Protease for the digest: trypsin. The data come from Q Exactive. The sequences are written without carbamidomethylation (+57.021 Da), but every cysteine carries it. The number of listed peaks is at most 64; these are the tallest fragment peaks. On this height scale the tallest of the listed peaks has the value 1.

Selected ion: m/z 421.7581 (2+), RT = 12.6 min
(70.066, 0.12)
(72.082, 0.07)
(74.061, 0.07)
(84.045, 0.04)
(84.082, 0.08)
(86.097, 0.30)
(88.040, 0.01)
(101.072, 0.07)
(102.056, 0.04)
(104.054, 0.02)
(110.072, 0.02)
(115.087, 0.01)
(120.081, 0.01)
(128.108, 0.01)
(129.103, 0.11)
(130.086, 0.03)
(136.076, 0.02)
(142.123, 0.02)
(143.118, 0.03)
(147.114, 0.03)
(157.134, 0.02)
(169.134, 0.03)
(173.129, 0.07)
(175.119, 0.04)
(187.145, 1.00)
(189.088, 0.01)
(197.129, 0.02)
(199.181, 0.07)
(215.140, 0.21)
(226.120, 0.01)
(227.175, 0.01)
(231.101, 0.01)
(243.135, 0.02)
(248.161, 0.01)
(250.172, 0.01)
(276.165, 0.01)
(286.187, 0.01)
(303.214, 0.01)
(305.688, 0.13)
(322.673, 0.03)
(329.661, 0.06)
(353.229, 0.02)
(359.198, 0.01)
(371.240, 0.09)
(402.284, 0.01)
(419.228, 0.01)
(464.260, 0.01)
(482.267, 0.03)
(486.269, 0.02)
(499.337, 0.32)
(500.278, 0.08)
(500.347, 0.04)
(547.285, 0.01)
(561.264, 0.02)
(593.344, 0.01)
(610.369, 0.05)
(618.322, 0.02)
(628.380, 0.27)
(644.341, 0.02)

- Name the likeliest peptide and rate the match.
  TIEPVRK
Match probability: 0.99

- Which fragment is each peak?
  70.066 is imm P; 72.082 is imm V; 74.061 is a1; 84.045 is imm E-H2O; 84.082 is imm K-NH3; 86.097 is imm L/I; 102.056 is imm E; 129.103 is y1-H2O; 130.086 is y1-NH3; 147.114 is y1; 187.145 is a2; 197.129 is b2-H2O; 215.140 is b2; 243.135 is IE internal; 250.172 is y4(2+); 286.187 is y2-NH3; 303.214 is y2; 305.688 is y5-H2O(2+); 353.229 is PVR internal; 371.240 is y6(2+); 402.284 is y3; 499.337 is y4; 610.369 is y5-H2O; 628.380 is y5

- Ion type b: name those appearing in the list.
  b2.

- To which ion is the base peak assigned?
  At m/z 187.145 the ion is a2, which denotes the first 2 residues (TI), charge 1+, minus CO.

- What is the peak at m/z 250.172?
  Identity of m/z 250.172: y4(2+) - the last 4 residues (PVRK), charge 2+.

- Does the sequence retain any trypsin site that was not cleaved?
  Missed sites: 1, after R6.